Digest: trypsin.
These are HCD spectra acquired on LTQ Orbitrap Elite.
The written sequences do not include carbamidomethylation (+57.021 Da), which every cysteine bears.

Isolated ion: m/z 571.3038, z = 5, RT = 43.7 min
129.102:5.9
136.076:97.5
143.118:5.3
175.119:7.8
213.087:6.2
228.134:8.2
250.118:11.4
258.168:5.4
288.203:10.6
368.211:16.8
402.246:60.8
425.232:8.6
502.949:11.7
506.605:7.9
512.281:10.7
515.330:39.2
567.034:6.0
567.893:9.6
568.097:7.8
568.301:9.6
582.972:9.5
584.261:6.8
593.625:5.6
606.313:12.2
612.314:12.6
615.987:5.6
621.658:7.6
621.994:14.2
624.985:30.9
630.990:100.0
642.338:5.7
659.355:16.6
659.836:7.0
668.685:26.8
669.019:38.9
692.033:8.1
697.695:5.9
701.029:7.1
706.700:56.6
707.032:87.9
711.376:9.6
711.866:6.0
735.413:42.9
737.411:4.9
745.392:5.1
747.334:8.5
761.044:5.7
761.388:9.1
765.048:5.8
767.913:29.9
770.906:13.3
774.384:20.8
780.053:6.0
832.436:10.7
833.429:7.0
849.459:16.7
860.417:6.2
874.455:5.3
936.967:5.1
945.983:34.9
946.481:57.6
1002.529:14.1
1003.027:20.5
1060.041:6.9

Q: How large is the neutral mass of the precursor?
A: 2851.483 Da, from (m/z − 1.00728) × 5.

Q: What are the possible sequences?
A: KKETEVHEKPSQLPDSGLNYGLNIR
P(correct): 0.99

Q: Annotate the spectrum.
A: 129.102 is b2++; 136.076 is imm Y; 175.119 is y1; 213.087 is int(PD); 228.134 is int(LN); 258.168 is y4++; 288.203 is y2; 368.211 is y6++; 402.246 is y3; 425.232 is y7++; 512.281 is b13+++; 515.330 is y4; 567.893 is precursor-NH3^5; 568.097 is precursor-NH3^5 M+1; 568.301 is precursor-NH3^5 M+2; 582.972 is b15+++; 630.990 is b17+++; 659.836 is y12++; 668.685 is b18+++; 669.019 is b18+++ M+1; 706.700 is b19+++; 707.032 is b19+++ M+1; 711.376 is b12++; 735.413 is y6; 767.913 is b13++; 780.053 is b21+++; 832.436 is y7-NH3; 849.459 is y7; 936.967 is b17-H2O++; 945.983 is b17++; 946.481 is b17++ M+1; 1002.529 is b18++; 1003.027 is b18++ M+1

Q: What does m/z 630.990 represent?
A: m/z 630.990 is b17+++: the first 17 residues (KKETEVHEKPSQLPDSG), charge 3+.

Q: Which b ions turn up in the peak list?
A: b2, b12, b13, b15, b17, b18, b19 and b21.

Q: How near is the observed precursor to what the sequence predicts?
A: Calculated m/z: 571.3038; error: -0.1 ppm.

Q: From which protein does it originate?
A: Pre-mRNA-splicing factor cwf28 (cwf28, O43031), residues 74 to 98.